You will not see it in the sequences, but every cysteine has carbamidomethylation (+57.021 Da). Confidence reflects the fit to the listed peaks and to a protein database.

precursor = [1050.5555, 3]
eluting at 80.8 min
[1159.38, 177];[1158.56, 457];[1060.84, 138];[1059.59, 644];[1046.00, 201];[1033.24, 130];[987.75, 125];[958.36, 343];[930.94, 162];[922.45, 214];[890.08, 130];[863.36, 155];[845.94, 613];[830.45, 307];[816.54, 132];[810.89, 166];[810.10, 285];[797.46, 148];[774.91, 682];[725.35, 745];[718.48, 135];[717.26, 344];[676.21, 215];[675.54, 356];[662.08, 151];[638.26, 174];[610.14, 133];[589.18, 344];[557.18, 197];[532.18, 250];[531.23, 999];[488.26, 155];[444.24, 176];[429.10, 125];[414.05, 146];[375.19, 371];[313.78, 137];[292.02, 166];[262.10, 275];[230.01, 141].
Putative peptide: GGHAAYPHLAEDMVVAASTLVTQLQTIISR
Est. probability: 99%
Could also be: n/a
Molecular formula: C138H225N39O43S
Calculated monoisotopic mass: 3148.6339 Da
Intensity explained: 59%
Cleavages seen: 15 of 29
Protein match: N-acetyldiaminopimelate deacetylase (ykuR, O34916)
Species: Bacillus subtilis
Observed mass: 3148.645 Da
Order not shown by the fragments: G1-Y6, P7-D12, S18-L20, S29-R30
Assignments: 262.10 y2 +SR | 375.19 y3 +I | 488.26 y4 +I | 589.18 y5 +T | 717.26 y6 +Q | 830.45 y7 +L | 958.36 y8 +Q | 1059.59 y9 +T | 1158.56 y10 +V | 557.18 b6 | 610.14 b12^2 | 675.54 b13^2 +M | 725.35 b14^2 +V | 774.91 b15^2 +V | 845.94 b17^2 +AA | 1046.00 b21^2 | 930.94 b19-18^2 | 1159.38 y10 M+1

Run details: The analysed material came from Bacillus subtilis subsp. subtilis NCIB 3610 = ATCC 6051 = DSM 10. Sample details: strain: NCIB 3610; material: pellicle biofilm cells; time: 32 h. The sample was digested using trypsin. Frag. method: HCD. The fragment scans are low resolution (about ±0.5 m/z).